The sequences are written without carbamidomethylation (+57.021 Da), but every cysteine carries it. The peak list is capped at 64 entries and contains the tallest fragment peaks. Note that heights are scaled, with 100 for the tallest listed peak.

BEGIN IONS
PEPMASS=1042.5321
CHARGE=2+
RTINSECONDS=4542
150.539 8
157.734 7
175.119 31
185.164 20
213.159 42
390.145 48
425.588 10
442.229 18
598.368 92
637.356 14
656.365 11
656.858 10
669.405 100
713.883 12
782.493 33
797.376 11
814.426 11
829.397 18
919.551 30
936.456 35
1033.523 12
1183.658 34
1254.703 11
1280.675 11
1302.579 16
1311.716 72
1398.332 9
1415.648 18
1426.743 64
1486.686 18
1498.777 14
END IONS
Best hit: IVVDCAN[+0.9840]GATYHIAPNVLR
Assignment confidence: 99%
Molecular formula: C91H146N26O28S; Calculated mass: 2083.0521 Da; Share of listed intensity explained: 80%; Backbone bonds with an ion: 11 of 18; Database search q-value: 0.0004; From protein: Phosphoglucosamine mutase (glmM, Q8X9L2)
Labelled peaks: 175.119: y1; 185.164: a2; 213.159: b2; 598.368: y5; 656.365: y12++; 669.405: y6; 713.883: y13++; 782.493: y7; 829.397: y15++; 919.551: y8; 936.456: y17++; 1033.523: precursor-H2O++; 1183.658: y10; 1254.703: y11; 1302.579: b12; 1311.716: y12; 1415.648: b13; 1426.743: y13; 1486.686: b14

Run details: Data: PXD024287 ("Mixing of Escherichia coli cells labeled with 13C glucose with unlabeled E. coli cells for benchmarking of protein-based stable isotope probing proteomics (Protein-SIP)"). Sample organism: Escherichia coli. Conditions of this sample: strain: K-12; material: cell pellet; medium: M9 minimal medium with glucose. Enzymatic digestion was performed using trypsin. How were the spectra acquired? On Q Exactive Plus, using HCD.